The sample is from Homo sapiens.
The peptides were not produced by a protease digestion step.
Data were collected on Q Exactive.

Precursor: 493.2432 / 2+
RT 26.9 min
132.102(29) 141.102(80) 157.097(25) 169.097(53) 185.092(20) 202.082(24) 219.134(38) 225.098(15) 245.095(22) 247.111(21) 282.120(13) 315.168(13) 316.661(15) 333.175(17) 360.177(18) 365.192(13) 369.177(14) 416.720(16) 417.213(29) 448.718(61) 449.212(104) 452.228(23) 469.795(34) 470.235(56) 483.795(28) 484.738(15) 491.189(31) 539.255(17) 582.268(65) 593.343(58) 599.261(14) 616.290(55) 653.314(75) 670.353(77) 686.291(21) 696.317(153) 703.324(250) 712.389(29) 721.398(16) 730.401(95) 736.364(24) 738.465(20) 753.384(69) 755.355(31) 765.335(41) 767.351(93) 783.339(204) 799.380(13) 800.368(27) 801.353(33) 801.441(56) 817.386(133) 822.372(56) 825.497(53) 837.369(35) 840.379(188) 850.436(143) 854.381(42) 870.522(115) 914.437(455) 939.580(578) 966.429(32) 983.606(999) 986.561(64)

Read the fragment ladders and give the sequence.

Neutral mass 984.472 Da (precursor m/z 493.2432, 2+).

y series, C-terminal end first, starting from the mass of water plus a proton (19.018):
y1 132.102: +113.084 = L/I
y2 219.134: +87.032 = S
y3 333.175: +114.041 = N
y4 470.235: +137.060 = H
y6 670.353: +200.118 = a gap that may be L/I + S, or T + V (this step gives no order)
y7 817.386: +147.033 = M(+15.99)
y8 914.437: +97.051 = P
From the end of the y ladder to the whole peptide (MH+): 71.04 = A

b series, reading in from the N-terminus, initial value a proton (1.007):
b2 169.097: +168.090 = a gap that may be A + P (this step gives no order)
b ion 767.351: +598.254 = a gap of unknown composition
b ion 854.381: +87.030 = S
The gap from the last b ion to the whole peptide (MH+, less water) is 113.09, which corresponds to L/I

Result: APM[Oxidation]<gap 200.118>HNSL, incomplete where a mass is shown. L = Leu or Ile.

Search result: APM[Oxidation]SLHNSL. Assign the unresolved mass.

200.118 Da is SL, whose residues add up to 200.116.
Whole peptide: calculated 984.470 Da, measured 984.472.

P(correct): 0.99
Explained peaks:
y(1): 132.102
a(2): 141.102
b(2): 169.097
y(2): 219.134
y(3)-H2O: 315.168
y(3): 333.175
internal-LHN: 365.192
y(8)-H2O 2+: 448.718
y(8)-NH3 2+: 449.212
y(4)-H2O: 452.228
y(4): 470.235
internal-PM[Oxidation]SLH: 582.268
y(6): 670.353
internal-PM[Oxidation]SLHN: 696.317
y(7)-CH4SO: 753.384
b(7): 767.351
y(7)-H2O: 799.380
y(7): 817.386
y(8)-CH4SO: 850.436
b(8): 854.381
y(8): 914.437